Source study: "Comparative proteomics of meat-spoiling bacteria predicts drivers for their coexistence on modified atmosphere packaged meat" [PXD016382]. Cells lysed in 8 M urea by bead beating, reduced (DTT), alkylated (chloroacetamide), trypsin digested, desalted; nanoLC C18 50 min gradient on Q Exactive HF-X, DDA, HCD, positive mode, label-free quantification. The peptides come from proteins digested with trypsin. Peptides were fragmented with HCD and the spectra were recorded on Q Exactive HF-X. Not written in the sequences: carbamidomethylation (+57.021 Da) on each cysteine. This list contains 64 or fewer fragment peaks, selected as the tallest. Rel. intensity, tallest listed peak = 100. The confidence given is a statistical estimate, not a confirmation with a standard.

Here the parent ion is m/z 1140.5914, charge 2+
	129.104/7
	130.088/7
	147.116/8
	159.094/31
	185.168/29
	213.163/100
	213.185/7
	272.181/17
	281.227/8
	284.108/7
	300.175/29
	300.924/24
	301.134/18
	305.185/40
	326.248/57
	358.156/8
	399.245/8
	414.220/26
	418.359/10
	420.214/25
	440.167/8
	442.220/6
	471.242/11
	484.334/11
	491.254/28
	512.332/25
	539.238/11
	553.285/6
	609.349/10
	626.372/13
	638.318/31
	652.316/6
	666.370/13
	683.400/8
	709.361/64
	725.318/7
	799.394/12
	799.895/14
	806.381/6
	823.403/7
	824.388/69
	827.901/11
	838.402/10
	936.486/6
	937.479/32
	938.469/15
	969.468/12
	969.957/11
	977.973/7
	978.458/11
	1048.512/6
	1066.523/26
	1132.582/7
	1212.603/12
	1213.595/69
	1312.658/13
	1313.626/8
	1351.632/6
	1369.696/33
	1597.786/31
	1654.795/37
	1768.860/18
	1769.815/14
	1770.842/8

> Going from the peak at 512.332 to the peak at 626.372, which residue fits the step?
Between the peaks lies a gap of 114.040, matching asparagine (N), for which the residue mass is 114.043.

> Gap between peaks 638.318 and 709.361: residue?
Between the peaks lies a gap of 71.043, matching alanine (A), for which the residue mass is 71.037.

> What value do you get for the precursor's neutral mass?
(m/z − 1.00728) × 2 = 2279.168 Da.

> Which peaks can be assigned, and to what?
129.104 (y_1-H2O) | 130.088 (y_1-NH3) | 147.116 (y_1) | 159.094 (imm W) | 185.168 (a_2) | 213.163 (b_2) | 272.181 (internal-IW-CO) | 300.175 (internal-IW) | 301.134 (internal-WN) | 305.185 (y_3) | 326.248 (b_3) | 358.156 (internal-WNG) | 399.245 (internal-VIW) | 414.220 (internal-IWN) | 420.214 (y_4) | 471.242 (internal-IWNG) | 484.334 (a_4) | 491.254 (y_5) | 512.332 (b_4) | 609.349 (b_5-NH3) | 626.372 (b_5) | 638.318 (y_6) | 666.370 (b_6-NH3) | 683.400 (b_6) | 709.361 (y_7) | 799.394 (y_15++) | 799.895 (y_15++ isotope) | 806.381 (y_8-H2O) | 824.388 (y_8) | 827.901 (y_16++) | 937.479 (y_9) | 969.468 (y_18-NH3++) | 977.973 (y_18++) | 1048.512 (y_10-H2O) | 1066.523 (y_10) | 1213.595 (y_11) | 1312.658 (y_12) | 1369.696 (y_13) | 1597.786 (y_15) | 1654.795 (y_16) | 1768.860 (y_17)

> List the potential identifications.
LVIWNGPMGVFELN[Deamidated]AFADGTK
Match confidence: 98%
Close rivals: none in contention

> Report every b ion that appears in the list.
b2, b3, b4, b5 and b6.

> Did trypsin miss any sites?
None present.

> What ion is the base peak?
The ion observed at m/z 213.163 is b_2. It represents the first 2 residues (LV), charge 1+.

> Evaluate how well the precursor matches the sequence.
Calculated m/z 1140.5721 implies an error of +16.9 ppm.